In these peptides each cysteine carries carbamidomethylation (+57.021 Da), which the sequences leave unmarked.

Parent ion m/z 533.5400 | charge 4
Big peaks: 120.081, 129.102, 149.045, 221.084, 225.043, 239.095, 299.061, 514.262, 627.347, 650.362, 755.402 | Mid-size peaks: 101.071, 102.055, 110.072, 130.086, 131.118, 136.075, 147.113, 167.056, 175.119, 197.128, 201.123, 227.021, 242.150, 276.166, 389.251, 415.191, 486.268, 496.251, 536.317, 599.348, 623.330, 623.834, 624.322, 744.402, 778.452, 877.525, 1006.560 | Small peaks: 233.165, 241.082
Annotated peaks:
mz,ion
101.071,immonium Q
102.055,a1
120.081,immonium F
175.119,y1
242.150,LQ internal
276.166,y2
389.251,y3
415.191,b3
486.268,a4
496.251,b4-H2O
514.262,b4
536.317,y4
599.348,a5
623.330,y10-H2O^2+
623.834,y10-NH3^2+
627.347,b5
650.362,y5
744.402,y12-NH3^2+
755.402,b6
778.452,y6
877.525,y7
1006.560,y8
Putative peptide: EREVLQLQEEVKNFITR
Probability: 90%
Next best: none close
Modified residues: none
Monoisotopic mass: 2130.1433 Da
Error: -5.8 ppm
Bonds covered: 12 of 16

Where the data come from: Sample species: Homo sapiens. Sample details: material: primary fibroblasts; treatment: untreated control; extract: cytoplasmic fraction; method: LC-MS/MS data-dependent, Q Exactive, label-free. Digestion was done with trypsin. Fragmentation technique: HCD.